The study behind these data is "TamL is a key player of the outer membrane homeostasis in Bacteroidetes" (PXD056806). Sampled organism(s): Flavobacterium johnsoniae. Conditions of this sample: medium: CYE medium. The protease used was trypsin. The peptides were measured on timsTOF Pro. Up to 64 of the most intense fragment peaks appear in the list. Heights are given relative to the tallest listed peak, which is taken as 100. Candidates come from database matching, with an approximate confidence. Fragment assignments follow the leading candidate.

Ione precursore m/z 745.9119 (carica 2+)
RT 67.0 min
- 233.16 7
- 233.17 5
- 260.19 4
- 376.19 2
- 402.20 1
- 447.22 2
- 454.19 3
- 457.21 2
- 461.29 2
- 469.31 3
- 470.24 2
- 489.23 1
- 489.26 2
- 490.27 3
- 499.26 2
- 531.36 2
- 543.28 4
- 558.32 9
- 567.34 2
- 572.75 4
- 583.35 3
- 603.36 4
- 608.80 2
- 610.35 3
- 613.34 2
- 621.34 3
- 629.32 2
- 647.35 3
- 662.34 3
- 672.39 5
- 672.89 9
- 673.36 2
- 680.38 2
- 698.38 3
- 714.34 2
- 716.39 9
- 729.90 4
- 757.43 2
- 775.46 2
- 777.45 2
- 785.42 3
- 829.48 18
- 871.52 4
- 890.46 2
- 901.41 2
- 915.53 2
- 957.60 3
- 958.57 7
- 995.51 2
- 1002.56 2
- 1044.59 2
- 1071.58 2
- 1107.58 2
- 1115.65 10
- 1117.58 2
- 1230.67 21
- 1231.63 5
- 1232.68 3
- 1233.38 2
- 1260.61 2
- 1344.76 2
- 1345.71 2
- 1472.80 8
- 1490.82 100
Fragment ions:
260.19,y2+ +LK
716.39,y6+
829.48,y7+ +L
1044.59,y9+ +SK
1115.65,y10+ +A
558.32,y10++
1230.67,y11+ +D
672.39,y12++ +L
376.19,b3+ +FLD
447.22,b4+ +A
662.34,b6+ +SK
1002.56,b9+ +LNL
1231.63,b11+ +ND
698.38,y6-H2O+
757.43,b7-H2O+
233.17,a2+
1490.82,parent+
402.20,internal-DASK
469.31,internal-KLNL
Leading candidate: FLDASKLNLNDLK
Conf.: confident, 99%
PTMs: none
Calculated mass: 1489.8140 Da
Error: -3.2 ppm
Organism: Flavobacterium johnsoniae
Neutral mass: 1489.809 Da
Residues the ladder does not order: S5-K6, N8-L9, N10-D11, L12-K13